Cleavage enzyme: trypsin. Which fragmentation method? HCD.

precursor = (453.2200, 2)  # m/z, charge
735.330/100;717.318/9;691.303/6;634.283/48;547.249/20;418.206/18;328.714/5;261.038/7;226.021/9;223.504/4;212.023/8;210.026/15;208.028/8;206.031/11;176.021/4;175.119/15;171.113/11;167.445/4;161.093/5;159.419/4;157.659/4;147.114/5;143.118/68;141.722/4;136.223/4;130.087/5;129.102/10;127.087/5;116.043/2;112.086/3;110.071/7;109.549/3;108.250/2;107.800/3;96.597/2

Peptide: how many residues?
8 amino acid residues.

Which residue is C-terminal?
Arginine [R].

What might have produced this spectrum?
GITSENER (0.99)

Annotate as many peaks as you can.
y6 at 735.330 | a2 at 143.118 | y5 at 634.283 | y4 at 547.249 | y3 at 418.206 | y1 at 175.119 | b2 at 171.113 | y6-H2O at 717.318 | Imm-R-NH3 at 112.086

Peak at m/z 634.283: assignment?
The identity of the m/z 634.283 peak is y5: the last 5 residues (SENER), charge 1+.

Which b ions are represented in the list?
b2.